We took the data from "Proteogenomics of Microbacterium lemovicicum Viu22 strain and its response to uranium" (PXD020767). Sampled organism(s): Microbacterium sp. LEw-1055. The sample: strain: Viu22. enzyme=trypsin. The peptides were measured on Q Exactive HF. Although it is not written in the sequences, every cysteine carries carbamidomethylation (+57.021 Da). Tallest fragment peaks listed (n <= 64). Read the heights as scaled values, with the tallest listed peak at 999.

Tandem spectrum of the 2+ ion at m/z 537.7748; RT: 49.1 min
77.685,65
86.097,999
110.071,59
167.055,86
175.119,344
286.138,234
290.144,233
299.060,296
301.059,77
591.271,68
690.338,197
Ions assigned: 175.119 [y(1) +R]; 290.144 [y(2) +D]; 591.271 [y(5) +VSD]; 690.338 [y(6) +V]; 286.138 [b(3) +DGL]; 86.097 [imm(L/I)]
Peptide: DGLVVVSDDR (high, 99%)
Mods: none | Elemental formula: C44H75N13O18 | Monoisotopic mass: 1073.5353 Da | Mass error: -0.2 ppm | Intensity explained: 78% | Observed mass: 1073.535 Da | Residues the ladder does not order: D1-L3, V6-D8